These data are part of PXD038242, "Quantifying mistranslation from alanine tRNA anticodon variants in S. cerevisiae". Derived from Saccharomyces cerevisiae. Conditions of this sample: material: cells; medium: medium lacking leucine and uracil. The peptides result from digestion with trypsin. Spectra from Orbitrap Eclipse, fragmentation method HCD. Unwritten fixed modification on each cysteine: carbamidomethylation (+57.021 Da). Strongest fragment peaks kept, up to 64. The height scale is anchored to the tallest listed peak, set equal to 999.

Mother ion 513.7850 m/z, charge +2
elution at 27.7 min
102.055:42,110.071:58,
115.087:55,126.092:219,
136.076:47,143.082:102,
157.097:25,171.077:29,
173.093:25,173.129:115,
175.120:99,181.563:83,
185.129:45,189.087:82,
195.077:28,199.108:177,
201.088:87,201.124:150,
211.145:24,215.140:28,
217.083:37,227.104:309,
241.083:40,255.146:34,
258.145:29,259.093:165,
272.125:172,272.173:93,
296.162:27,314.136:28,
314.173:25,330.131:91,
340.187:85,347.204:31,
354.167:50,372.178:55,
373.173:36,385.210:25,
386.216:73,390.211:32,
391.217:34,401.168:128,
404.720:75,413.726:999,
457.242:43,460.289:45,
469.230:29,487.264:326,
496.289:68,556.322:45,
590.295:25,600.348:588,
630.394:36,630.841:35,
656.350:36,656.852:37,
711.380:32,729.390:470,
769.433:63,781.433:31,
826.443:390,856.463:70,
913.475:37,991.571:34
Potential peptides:
1. LSPEITNPR | secure
Modified residues: none; Chemical formula: C44H75N13O15; Mass error: +4.8 ppm; Intensity explained: 63%; Bonds covered: 8 of 8; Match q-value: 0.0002; Source protein: Kynurenine formamidase (BNA7, Q04066); Protein positions: 75-83; Species: Saccharomyces cerevisiae; Neutral mass: 1025.555 Da; Order not shown by the fragments: none
Peak annotations:
  175.12 y1
  272.17 y2
  386.22 y3
  487.26 y4
  600.35 y5
  729.39 y6
  826.44 y7
  413.73 y7^2
  913.48 y8
  457.24 y8^2
  201.12 b2
  255.15 y2-NH3
  711.38 y6-H2O
  404.72 y7-H2O^2
  173.13 a2
  199.11 PE-CO internal
  215.14 IT internal
  227.10 PE internal
  314.14 SPE internal
  340.19 PEI internal
  102.06 imm. E